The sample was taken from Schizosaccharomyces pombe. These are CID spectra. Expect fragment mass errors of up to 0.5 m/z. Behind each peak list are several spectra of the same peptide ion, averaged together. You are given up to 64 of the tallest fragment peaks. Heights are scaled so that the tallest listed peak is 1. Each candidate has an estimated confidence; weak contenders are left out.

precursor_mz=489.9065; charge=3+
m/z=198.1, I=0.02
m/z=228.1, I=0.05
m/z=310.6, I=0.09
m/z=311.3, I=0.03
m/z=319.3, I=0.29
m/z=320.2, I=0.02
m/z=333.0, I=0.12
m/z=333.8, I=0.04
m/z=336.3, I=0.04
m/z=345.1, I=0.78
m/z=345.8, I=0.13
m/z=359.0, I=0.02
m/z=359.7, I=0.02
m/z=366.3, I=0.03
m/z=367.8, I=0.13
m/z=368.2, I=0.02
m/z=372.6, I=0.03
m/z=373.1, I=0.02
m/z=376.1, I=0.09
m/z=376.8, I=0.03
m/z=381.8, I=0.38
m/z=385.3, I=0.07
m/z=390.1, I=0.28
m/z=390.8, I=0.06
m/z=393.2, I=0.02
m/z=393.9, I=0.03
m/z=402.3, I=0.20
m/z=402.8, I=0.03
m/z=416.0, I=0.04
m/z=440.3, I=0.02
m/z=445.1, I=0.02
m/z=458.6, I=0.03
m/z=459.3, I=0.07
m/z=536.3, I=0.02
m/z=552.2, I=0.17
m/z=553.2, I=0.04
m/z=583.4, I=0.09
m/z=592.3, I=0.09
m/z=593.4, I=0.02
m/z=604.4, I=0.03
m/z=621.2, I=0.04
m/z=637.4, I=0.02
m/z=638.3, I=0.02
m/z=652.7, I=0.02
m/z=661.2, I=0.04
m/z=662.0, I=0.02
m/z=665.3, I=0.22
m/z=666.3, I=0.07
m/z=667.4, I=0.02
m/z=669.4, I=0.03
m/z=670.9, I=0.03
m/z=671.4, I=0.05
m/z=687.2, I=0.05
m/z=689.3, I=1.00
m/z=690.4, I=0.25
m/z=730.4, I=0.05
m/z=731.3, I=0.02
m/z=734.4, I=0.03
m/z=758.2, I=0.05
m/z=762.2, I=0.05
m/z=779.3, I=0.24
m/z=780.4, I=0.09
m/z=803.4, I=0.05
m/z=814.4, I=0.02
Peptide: DHLWLNPDC(cam)GLK
Estimated confidence: 0.99
Mods: carbamidomethylation on C9 | Formula: C65H98N18O19S | Intensity explained: 58% | Backbone bonds with an ion: 4 of 11 | From protein: Probable 5-methyltetrahydropteroyltriglutamate--homocysteine methyltransferase (met26, Q9UT19) | Protein's organism: Schizosaccharomyces pombe
Fragment assignments:
m/z=198.1, I=0.02 "?"
m/z=228.1, I=0.05 "?"
m/z=310.6, I=0.09 "?"
m/z=311.3, I=0.03 "?"
m/z=319.3, I=0.29 "?"
m/z=320.2, I=0.02 "?"
m/z=333.0, I=0.12 "b5^2"
m/z=333.8, I=0.04 "?"
m/z=336.3, I=0.04 "?"
m/z=345.1, I=0.78 "y6^2"
m/z=345.8, I=0.13 "?"
m/z=359.0, I=0.02 "?"
m/z=359.7, I=0.02 "?"
m/z=366.3, I=0.03 "?"
m/z=367.8, I=0.13 "?"
m/z=368.2, I=0.02 "?"
m/z=372.6, I=0.03 "?"
m/z=373.1, I=0.02 "?"
m/z=376.1, I=0.09 "?"
m/z=376.8, I=0.03 "?"
m/z=381.8, I=0.38 "?"
m/z=385.3, I=0.07 "?"
m/z=390.1, I=0.28 "b6^2"
m/z=390.8, I=0.06 "?"
m/z=393.2, I=0.02 "?"
m/z=393.9, I=0.03 "?"
m/z=402.3, I=0.20 "y7^2"
m/z=402.8, I=0.03 "?"
m/z=416.0, I=0.04 "?"
m/z=440.3, I=0.02 "?"
m/z=445.1, I=0.02 "?"
m/z=458.6, I=0.03 "?"
m/z=459.3, I=0.07 "?"
m/z=536.3, I=0.02 "?"
m/z=552.2, I=0.17 "b4"
m/z=553.2, I=0.04 "b4 13C"
m/z=583.4, I=0.09 "?"
m/z=592.3, I=0.09 "y5"
m/z=593.4, I=0.02 "y5 13C"
m/z=604.4, I=0.03 "?"
m/z=621.2, I=0.04 "?"
m/z=637.4, I=0.02 "?"
m/z=638.3, I=0.02 "?"
m/z=652.7, I=0.02 "?"
m/z=661.2, I=0.04 "?"
m/z=662.0, I=0.02 "?"
m/z=665.3, I=0.22 "b5"
m/z=666.3, I=0.07 "b5 13C"
m/z=667.4, I=0.02 "?"
m/z=669.4, I=0.03 "?"
m/z=670.9, I=0.03 "?"
m/z=671.4, I=0.05 "?"
m/z=687.2, I=0.05 "?"
m/z=689.3, I=1.00 "y6"
m/z=690.4, I=0.25 "y6 13C"
m/z=730.4, I=0.05 "?"
m/z=731.3, I=0.02 "?"
m/z=734.4, I=0.03 "?"
m/z=758.2, I=0.05 "?"
m/z=762.2, I=0.05 "?"
m/z=779.3, I=0.24 "b6"
m/z=780.4, I=0.09 "b6 13C"
m/z=803.4, I=0.05 "y7"
m/z=814.4, I=0.02 "?"